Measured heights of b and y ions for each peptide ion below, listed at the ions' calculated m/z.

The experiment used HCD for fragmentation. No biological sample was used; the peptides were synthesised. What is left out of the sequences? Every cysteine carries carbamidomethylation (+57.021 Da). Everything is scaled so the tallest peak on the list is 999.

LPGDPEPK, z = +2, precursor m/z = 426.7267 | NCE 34
147.11		149 <y1>
211.14		65 <b2>
235.63		7 <y4^2>
244.17		499 <y2>
268.17		3 <b3>
373.21		307 <y3>
383.19		7 <b4>
470.26		999 <y4>
480.25		6 <b5>

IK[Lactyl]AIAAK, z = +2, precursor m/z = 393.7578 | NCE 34
147.11		699 <y1>
218.15		577 <y2>
289.19		891 <y3>
314.21		363 <b2>
337.22		31 <y6^2>
385.24		999 <b3>
402.27		352 <y4>
473.31		794 <y5>
498.33		72 <b4>
569.37		15 <b5>
673.42		775 <y6>

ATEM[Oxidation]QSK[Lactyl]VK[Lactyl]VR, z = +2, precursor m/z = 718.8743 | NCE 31
173.09		109 <b2>
175.12		685 <y1>
274.19		227 <y2>
302.13		215 <b3>
449.17		96 <b4>
474.30		999 <y3>
494.79		68 <y7^2>
568.31		42 <y8^2>
573.37		380 <y4>
577.23		14 <b5>
664.26		49 <b6>
773.49		471 <y5>
860.52		547 <y6>
864.38		16 <b7>
988.58		615 <y7>
1135.61		77 <y8>
1163.56		143 <b9>
1264.66		16 <y9>

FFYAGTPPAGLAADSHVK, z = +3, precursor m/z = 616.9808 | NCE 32
147.11		145 <y1>
235.64		6 <y4^2>
246.18		32 <y2>
295.14		313 <b2>
328.67		16 <y6^2>
364.19		22 <y7^2>
383.24		21 <y3>
420.73		9 <y8^2>
449.24		2 <y9^2>
458.21		107 <b3>
470.27		106 <y4>
529.24		7 <b4>
533.29		88 <y11^2>
581.81		999 <y12^2>
585.30		112 <y5>
586.27		48 <b5>
632.34		11 <y13^2>
660.85		9 <y14^2>
687.31		9 <b6>
696.37		12 <y15^2>
727.37		138 <y7>
784.37		8 <b7>
802.38		3 <b16^2>
840.46		37 <y8>
897.48		122 <y9>
952.46		10 <b9>
968.52		52 <y10>
1009.48		2 <b10>
1065.57		169 <y11>
1122.56		6 <b11>
1162.62		123 <y12>
1263.67		7 <y13>

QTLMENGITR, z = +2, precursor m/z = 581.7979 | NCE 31
175.12		425 <y1>
230.11		295 <b2>
276.17		275 <y2>
343.20		108 <b3>
389.25		101 <y3>
410.70		139 <y7^2>
446.27		216 <y4>
560.32		792 <y5>
689.36		999 <y6>
820.40		832 <y7>
933.48		758 <y8>
1034.53		169 <y9>